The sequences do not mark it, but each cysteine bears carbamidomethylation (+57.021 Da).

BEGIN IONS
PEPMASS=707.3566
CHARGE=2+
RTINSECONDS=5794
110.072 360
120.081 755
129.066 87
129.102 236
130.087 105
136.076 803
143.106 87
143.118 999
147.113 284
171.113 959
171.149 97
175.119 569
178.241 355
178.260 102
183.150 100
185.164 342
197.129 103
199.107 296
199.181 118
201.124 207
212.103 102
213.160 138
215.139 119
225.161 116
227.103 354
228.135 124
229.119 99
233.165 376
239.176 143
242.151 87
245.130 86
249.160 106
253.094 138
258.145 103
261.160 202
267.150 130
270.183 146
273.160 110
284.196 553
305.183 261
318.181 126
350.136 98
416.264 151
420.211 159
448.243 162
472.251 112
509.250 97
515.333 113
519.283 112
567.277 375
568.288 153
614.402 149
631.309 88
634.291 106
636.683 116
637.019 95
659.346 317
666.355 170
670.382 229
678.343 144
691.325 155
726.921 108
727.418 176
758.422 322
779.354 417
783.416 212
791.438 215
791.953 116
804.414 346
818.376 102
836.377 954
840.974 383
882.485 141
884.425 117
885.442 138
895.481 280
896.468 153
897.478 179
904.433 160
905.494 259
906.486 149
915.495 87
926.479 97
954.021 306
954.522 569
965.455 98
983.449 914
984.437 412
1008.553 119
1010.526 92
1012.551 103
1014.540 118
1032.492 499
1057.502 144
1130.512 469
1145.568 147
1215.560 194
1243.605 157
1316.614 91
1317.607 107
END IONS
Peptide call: AVLFFGPDFDGTK [firm, 99%]
Calculated mass: 1412.6976 Da
Mass error: +0.7 ppm
Intensity explained: 33%
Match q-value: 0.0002
Ions assigned:
Imm-F 120.081
y1-H2O+ 129.102
y1-NH3+ 130.087
a2+ 143.118
y1+ 147.113
b2+ 171.113
b3+ 284.196
y3+ 305.183
y4+ 420.211
y5+ 567.277
y7+ 779.354
y8-H2O+ 818.376
y8+ 836.377
y9+ 983.449
y10+ 1130.512
y11+ 1243.605

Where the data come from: The sample is from Moorella thermoacetica ATCC 39073. The sample: strain: ATCC 39073. The peptides result from digestion with trypsin. Measured on Orbitrap Fusion Lumos (HCD).